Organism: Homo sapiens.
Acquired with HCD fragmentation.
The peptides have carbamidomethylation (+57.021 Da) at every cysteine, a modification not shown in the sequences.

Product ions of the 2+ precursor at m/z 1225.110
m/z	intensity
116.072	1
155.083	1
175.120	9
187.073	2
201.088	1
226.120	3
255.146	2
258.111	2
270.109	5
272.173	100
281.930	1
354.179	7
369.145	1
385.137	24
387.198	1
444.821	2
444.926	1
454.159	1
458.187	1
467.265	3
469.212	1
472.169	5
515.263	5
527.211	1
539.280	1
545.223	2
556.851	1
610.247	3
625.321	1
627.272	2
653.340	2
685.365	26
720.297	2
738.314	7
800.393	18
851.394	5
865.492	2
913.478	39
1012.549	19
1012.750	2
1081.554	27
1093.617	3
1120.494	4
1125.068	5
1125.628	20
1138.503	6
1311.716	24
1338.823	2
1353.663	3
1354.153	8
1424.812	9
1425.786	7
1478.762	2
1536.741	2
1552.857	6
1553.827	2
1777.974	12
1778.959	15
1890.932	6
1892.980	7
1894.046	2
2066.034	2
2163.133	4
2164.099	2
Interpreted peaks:
175.120 y(1)
272.173 y(2)
387.198 y(3)
515.263 y(4)
685.365 y(6)
800.393 y(7)
913.478 y(8)
1012.549 y(9)
1125.628 y(10)
1311.716 y(11)
1424.812 y(12)
1552.857 y(13)
1777.974 y(15)
1892.980 y(16)
1081.554 y(19)++
1125.068 y(20)++
201.088 b(2)
1138.503 b(11)
1536.741 b(14)
255.146 y(2)-NH3
270.109 b(3)-H2O
1120.494 b(11)-H2O
155.083 int(PG)
226.120 int(PQ)
354.179 int(PQQ)
385.137 int(PGDD)
467.265 int(PQQL)
610.247 int(PGDDPQ)
653.340 int(PQQLW)
What it could be: {"EASPGDDPQQLWLVLDGIQDPR": "firm"}
Monoisotopic mass: 2448.1921 Da
Cleavages seen: 16 of 21
Protein: rRNA methyltransferase 1, mitochondrial (MRM1, Q6IN84)
Protein's organism: Homo sapiens
Precursor neutral mass: 2448.205 Da